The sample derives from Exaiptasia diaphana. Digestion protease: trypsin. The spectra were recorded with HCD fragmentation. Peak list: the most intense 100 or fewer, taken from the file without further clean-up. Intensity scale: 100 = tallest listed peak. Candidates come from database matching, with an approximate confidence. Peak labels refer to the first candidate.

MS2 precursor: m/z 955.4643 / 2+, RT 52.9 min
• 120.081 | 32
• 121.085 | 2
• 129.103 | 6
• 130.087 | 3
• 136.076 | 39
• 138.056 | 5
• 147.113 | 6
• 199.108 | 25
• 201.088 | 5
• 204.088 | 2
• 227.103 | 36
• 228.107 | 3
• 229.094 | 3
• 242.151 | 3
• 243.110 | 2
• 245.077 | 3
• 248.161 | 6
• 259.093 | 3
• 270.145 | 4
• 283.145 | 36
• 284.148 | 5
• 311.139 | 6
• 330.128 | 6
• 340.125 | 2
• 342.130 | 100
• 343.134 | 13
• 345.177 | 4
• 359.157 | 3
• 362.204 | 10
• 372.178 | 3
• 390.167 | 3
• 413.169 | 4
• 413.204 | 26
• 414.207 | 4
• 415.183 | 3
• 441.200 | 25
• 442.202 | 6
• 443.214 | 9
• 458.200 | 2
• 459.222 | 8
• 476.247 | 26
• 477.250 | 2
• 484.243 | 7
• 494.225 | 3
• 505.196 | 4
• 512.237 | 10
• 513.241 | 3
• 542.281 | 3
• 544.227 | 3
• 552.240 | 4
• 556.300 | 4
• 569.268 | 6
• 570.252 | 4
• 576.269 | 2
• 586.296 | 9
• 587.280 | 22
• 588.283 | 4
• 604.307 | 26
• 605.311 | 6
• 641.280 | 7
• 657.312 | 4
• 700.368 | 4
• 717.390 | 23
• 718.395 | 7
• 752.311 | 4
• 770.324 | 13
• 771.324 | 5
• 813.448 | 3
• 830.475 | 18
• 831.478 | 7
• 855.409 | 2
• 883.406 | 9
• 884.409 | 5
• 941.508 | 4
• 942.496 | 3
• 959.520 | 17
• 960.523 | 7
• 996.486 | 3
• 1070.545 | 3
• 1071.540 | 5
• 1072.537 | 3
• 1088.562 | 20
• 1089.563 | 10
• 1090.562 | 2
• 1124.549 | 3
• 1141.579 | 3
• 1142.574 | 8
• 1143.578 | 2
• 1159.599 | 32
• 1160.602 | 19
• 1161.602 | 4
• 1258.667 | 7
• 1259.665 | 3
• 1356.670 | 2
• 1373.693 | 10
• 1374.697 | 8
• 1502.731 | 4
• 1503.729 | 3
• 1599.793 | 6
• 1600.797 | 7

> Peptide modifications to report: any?
Nope.

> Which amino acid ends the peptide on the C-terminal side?
K = lysine.

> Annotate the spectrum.
int PED (342.13), imm. Y (136.08), a(2) (283.15), int PE (227.10), imm. F (120.08), y(10) (1159.60), y(5) (604.31), y(4) (476.25), int PE-CO (199.11), int PEDV (441.20), y(6) (717.39), y(5)-NH3 (587.28), y(9) (1088.56), y(10) 13C (1160.60), y(7) (830.48), y(8) (959.52), int PED 13C (343.13), y(9) 13C (1089.56), int PEDVA (512.24), y(3) (362.20), y(12) (1373.69), y(5)-H2O (586.30), int AEEL (443.21), y(4)-NH3 (459.22), y(12) 13C (1374.70), y(10)-NH3 (1142.57), y(14) 13C (1600.80), int PEDVAE (641.28), y(11) (1258.67), y(8) 13C (960.52), y(6) 13C (718.40), y(7) 13C (831.48), y(5) 13C (605.31), int AEE (330.13), y(14) (1599.79), b(2) (311.14), y(2) (248.16), y(1)-H2O (129.10), int PEDV 13C (442.20), y(1) (147.11), int AE (201.09), a(2) 13C (284.15), y(9)-NH3 (1071.54), int YPED (505.20), y(10) 13C2 (1161.60), y(13) (1502.73), y(5)-NH3 13C (588.28), y(8)-H2O (941.51), y(6)-NH3 (700.37), y(3)-NH3 (345.18), y(11) 13C (1259.67), y(13) 13C (1503.73), y(7)-NH3 (813.45), int ED (245.08), int PE 13C (228.11), y(10)-H2O (1141.58), y(8)-NH3 (942.50), int EE (259.09), int NN (229.09), y(9)-H2O (1070.55), int EEL (372.18), y(9)-NH3 13C (1072.54), y(1)-NH3 (130.09), int IQ (242.15), int PEDVA 13C (513.24), int YPE (390.17), int EDVA (415.18), y(4) 13C (477.25), y(9) 13C2 (1090.56), imm. F 13C (121.09), y(10)-NH3 13C (1143.58), int QNNT (458.20), y(12)-NH3 (1356.67), int QN (243.11)

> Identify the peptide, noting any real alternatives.
FYPEDVAEELIQNNTK
Certainty: very strong, 99%

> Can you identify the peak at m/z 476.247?
At m/z 476.247: y(4), corresponding to the last 4 residues (NNTK), charge 1+.

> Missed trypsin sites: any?
Missed sites: 0.

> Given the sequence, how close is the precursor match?
Since the calculated m/z is 955.4625, the error works out to +1.8 ppm.